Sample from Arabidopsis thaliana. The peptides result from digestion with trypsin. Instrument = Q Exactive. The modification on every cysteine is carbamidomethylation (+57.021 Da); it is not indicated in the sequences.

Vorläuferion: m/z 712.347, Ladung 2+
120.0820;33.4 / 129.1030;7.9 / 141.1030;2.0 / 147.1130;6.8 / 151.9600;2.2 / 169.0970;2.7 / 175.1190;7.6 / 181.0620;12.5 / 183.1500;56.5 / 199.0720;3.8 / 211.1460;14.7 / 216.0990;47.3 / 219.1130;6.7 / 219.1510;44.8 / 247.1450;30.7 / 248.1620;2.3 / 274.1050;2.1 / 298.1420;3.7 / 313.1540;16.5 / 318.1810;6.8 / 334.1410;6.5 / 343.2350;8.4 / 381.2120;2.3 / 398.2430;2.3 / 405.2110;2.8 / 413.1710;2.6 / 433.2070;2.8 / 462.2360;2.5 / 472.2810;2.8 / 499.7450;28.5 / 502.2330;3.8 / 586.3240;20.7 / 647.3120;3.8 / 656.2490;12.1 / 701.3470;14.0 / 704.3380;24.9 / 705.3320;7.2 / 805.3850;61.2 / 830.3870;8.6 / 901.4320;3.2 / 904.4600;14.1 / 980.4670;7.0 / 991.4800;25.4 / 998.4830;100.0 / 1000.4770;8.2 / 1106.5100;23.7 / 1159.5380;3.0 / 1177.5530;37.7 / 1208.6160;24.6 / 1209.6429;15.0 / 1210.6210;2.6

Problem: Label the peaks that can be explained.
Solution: imm. F at 120.08 | y1 at 175.12 | internal FA at 219.11 | a2 at 219.15 | b2 at 247.15 | internal ADS at 274.11 | b3 at 318.18 | internal FAD at 334.14 | y3 at 405.21 | b4 at 433.21 | b5-H2O at 502.23 | y5 at 647.31 | y6 at 704.34 | y7 at 805.39 | y8 at 904.46 | y9 at 991.48 | y10 at 1106.51 | y11-H2O at 1159.54 | y11 at 1177.55

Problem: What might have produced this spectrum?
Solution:
1. VFADSVTGNQTER (almost certain)

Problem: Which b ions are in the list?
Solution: b2, b3 and b4.

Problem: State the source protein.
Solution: Flavonol 3-O-glucosyltransferase UGT89B1 (UGT89B1, Q9C9B0), residues 423 to 435; it is shared, with other genes numbering 1.